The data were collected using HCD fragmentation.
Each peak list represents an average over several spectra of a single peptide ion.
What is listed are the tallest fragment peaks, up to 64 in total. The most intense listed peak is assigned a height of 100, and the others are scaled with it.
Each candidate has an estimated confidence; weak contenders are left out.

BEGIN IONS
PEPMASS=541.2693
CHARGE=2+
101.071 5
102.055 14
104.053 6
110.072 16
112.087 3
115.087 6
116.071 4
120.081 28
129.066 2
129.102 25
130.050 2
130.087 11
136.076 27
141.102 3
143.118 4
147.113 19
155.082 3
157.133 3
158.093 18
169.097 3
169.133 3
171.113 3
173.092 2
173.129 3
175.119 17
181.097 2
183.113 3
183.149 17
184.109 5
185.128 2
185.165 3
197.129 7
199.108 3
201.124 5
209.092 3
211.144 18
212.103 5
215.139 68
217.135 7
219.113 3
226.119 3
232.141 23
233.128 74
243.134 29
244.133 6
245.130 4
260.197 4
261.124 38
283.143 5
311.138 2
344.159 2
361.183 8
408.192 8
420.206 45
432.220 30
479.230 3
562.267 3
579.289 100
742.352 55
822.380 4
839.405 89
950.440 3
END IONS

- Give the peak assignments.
  102.055 immonium E, 112.087 immonium R-NH3, 120.081 immonium F, 136.076 immonium Y, 158.093 y1-NH3, 175.119 y1, 215.139 a2, 219.113 int. FA, 232.141 y2, 233.128 int. PY-CO, 243.134 b2, 261.124 int. PY, 283.143 int. YF-CO, 311.138 int. YF, 344.159 y3-NH3, 361.183 y3, 408.192 int. PYF, 420.206 y7++, 432.220 y4, 479.230 int. PYFA, 562.267 y5-NH3, 579.289 y5, 742.352 y6, 822.380 y7-NH3, 839.405 y7, 950.440 y8-H2O

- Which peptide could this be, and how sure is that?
  - LEPYFAEGR, probability 0.99